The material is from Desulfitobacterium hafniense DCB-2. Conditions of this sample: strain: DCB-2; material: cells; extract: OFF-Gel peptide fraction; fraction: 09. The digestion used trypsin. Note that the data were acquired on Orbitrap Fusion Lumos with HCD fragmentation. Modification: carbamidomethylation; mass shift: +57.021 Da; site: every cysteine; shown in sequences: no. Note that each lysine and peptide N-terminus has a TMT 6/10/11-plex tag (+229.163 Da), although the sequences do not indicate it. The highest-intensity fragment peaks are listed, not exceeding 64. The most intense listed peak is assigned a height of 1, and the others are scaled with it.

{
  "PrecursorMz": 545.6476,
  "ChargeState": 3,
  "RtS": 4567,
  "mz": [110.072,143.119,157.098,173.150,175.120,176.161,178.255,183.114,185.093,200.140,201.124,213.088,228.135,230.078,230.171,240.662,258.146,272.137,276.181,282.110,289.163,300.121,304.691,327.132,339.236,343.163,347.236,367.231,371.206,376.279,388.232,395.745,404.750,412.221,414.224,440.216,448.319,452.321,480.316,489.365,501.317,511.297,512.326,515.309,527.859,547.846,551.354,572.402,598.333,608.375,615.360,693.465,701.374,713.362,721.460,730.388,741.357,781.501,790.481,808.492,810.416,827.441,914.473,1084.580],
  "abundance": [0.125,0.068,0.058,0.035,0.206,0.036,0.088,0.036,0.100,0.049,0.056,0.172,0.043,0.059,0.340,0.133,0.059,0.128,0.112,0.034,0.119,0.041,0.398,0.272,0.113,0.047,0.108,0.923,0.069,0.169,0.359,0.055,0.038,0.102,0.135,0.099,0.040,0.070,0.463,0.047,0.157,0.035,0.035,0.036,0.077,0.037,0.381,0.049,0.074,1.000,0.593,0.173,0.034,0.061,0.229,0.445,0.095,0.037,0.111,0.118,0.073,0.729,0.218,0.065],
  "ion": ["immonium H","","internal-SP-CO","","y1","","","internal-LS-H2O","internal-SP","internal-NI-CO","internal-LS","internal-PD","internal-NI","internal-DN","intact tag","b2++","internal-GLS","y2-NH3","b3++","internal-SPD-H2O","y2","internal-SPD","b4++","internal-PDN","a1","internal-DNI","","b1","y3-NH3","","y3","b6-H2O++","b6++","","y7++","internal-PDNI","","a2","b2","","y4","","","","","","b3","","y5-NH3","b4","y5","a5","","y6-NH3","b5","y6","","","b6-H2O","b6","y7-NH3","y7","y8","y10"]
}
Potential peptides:
- HLAGLSPDNIVNR - 99%
Monoisotopic mass: 1633.9103 Da | Bonds covered: 12 of 12 | Source protein: Phage-related replication protein (Dhaf_0939, B8FYB5) | Organism: Desulfitobacterium hafniense | Measured neutral mass: 1633.921 Da